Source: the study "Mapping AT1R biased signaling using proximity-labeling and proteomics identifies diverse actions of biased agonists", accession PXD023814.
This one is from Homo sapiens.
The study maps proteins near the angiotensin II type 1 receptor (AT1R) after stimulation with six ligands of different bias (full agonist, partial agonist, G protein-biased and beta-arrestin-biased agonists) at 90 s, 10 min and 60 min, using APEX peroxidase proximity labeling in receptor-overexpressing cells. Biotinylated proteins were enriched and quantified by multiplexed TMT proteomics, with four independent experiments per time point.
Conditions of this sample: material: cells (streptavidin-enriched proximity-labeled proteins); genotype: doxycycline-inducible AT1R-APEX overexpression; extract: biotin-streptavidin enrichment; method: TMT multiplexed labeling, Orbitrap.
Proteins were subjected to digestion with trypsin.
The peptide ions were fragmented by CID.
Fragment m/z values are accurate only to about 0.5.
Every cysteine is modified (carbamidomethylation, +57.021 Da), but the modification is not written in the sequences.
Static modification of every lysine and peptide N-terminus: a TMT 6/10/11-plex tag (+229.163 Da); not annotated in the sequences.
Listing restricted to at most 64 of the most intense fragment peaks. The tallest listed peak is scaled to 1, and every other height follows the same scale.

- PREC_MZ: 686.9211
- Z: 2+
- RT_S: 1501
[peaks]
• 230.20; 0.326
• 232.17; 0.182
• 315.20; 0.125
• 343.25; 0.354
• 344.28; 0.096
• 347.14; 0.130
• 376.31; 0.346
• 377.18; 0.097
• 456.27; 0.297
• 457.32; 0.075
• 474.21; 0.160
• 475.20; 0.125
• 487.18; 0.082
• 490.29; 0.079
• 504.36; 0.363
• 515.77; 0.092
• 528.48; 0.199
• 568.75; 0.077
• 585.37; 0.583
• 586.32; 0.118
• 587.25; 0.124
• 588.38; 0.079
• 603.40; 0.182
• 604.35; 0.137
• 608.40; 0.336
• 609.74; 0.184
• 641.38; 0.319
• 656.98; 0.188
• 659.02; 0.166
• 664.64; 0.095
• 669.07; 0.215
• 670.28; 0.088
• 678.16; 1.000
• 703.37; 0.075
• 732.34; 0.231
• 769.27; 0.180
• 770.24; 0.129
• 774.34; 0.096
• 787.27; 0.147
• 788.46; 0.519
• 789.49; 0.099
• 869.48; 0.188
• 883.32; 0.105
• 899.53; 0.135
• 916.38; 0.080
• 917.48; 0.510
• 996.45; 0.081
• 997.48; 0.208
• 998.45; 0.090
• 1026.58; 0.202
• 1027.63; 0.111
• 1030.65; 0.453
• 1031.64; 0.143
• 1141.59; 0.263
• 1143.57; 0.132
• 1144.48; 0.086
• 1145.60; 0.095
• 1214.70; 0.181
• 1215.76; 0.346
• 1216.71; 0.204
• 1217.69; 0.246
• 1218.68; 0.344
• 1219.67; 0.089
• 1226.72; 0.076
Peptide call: ILEFHQK, firm
Modifications: only the fixed ones | Molecular formula: C59[13C]8H107N13[15N]2O15 | Monoisotopic mass: 1371.8280 Da | Cleavages seen: 6 of 6 | Source protein: FERM, ARHGEF and pleckstrin domain-containing protein 2 (FARP2, O94887)
Fragment assignments: 315.20 a1; 343.25 b1; 376.31 y1; 377.18 y1 isotope; 456.27 b2; 457.32 b2 isotope; 490.29 b6-H2O++; 504.36 y2; 515.77 y6++; 585.37 b3; 586.32 b3 isotope; 641.38 y3; 678.16 precursor-H2O++; 732.34 b4; 788.46 y4; 789.49 y4 isotope; 869.48 b5; 899.53 y5-H2O; 917.48 y5; 997.48 b6; 998.45 b6 isotope; 1030.65 y6; 1031.64 y6 isotope